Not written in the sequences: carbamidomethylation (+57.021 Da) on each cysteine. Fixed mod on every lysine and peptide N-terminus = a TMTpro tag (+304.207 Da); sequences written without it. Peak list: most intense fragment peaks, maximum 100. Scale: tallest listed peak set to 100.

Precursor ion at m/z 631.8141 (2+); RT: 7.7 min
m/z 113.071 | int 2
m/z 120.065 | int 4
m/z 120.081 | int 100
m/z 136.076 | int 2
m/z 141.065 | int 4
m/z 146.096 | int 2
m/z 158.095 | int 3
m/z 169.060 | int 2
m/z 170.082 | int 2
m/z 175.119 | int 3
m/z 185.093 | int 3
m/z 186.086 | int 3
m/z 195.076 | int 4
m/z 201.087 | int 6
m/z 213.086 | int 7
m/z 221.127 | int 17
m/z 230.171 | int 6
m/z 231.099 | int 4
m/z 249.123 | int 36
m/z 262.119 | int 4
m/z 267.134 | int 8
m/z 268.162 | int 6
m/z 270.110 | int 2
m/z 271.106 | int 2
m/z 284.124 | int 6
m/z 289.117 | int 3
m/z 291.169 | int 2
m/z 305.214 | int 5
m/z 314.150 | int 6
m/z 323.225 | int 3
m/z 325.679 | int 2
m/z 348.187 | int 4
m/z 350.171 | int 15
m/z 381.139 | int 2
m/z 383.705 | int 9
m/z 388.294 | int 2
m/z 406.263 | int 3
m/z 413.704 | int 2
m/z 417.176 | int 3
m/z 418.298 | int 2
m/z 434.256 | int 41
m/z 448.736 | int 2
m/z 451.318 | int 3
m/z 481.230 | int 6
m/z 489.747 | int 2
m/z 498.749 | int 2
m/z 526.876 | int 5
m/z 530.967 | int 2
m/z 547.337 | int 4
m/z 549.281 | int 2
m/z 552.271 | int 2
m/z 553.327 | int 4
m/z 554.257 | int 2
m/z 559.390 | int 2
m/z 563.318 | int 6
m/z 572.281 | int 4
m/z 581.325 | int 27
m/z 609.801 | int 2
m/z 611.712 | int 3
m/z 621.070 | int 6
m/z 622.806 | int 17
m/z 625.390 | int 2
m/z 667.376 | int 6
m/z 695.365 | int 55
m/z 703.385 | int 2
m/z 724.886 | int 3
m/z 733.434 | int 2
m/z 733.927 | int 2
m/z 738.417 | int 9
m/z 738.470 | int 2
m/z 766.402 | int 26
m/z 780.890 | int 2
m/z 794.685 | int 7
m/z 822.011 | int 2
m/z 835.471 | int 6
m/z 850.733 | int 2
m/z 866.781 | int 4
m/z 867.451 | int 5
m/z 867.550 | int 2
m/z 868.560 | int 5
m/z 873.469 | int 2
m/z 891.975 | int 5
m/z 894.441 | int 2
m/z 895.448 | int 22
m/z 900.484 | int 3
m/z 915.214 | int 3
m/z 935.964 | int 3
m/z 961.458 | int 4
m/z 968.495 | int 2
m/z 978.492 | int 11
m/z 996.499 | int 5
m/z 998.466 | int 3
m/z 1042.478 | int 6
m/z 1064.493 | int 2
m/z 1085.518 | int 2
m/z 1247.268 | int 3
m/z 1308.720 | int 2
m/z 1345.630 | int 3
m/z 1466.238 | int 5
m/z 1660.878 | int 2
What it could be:
#1 EFNAETFT | 99%
Elemental formula: C51[13C]7H84N10[15N]2O19 | Theoretical neutral mass: 1261.6151 Da | Error: -1.2 ppm | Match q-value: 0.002 | Cleavage: one end was not made by the enzyme | Order not shown by the fragments: none
Fragment ions: 120.065 (y1) | 120.081 (Imm-F) | 186.086 (internal NA) | 201.087 (internal AE) | 213.086 (internal ET-H2O) | 231.099 (internal ET) | 249.123 (y2-H2O) | 262.119 (internal FN) | 267.134 (y2) | 305.214 (cleaved tag) | 350.171 (y3-H2O) | 406.263 (a1) | 434.256 (b1) | 553.327 (a2) | 563.318 (b2-H2O) | 581.325 (b2) | 622.806 (precursor-H2O 2+) | 667.376 (a3) | 695.365 (b3) | 766.402 (b4) | 867.451 (a5) | 895.448 (b5) | 968.495 (a6) | 978.492 (b6-H2O) | 996.499 (b6)

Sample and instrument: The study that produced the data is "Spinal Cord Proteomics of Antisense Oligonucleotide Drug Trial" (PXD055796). Sample species: Homo sapiens. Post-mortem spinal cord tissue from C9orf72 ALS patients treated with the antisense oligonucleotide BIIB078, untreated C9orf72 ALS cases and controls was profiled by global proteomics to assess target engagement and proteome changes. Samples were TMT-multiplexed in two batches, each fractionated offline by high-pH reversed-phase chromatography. The digesting enzyme was trypsin. The measurements used Orbitrap Astral as the mass spectrometer and HCD for fragmentation.